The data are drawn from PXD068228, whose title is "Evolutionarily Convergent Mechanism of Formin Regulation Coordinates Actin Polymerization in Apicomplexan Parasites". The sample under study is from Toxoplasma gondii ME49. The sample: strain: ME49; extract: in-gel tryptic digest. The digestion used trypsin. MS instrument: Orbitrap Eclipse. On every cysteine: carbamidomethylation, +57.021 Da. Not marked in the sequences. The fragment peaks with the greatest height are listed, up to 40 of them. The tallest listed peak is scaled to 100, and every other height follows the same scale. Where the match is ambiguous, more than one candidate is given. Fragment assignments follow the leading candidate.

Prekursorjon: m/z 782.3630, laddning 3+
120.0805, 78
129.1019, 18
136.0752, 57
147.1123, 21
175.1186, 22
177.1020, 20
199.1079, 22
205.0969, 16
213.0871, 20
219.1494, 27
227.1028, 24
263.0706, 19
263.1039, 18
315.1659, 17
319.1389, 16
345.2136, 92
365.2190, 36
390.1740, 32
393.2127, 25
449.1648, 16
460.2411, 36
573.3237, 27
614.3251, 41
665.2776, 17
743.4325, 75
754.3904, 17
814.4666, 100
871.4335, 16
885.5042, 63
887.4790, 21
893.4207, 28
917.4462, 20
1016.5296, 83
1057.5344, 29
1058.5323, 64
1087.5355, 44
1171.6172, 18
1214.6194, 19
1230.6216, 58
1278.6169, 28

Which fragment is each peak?
  147.1123 y1
  345.2136 y3
  460.2411 y4
  573.3237 y5
  743.4325 y7
  814.4666 y8
  885.5042 y9
  1016.5296 y10
  1278.6169 y12
  205.0969 b2
  319.1389 b3
  390.1740 b4
  129.1019 y1-H2O
  177.1020 a2
  199.1079 PT internal
  213.0871 DP internal
  263.0706 DM(ox) internal
  120.0805 Imm-F
  136.0752 Imm-Y

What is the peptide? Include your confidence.
GFNAQTGEYVDM(ox)MAAGIIDPTK - 95%

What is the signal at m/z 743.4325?
m/z 743.4325 is labelled y7, which refers to the last 7 residues (GIIDPTK), charge 1+.

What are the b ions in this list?
b2, b3 and b4.

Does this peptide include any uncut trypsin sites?
Count: 0.

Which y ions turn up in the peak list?
y1, y3, y4, y5, y7, y8, y9, y10 and y12.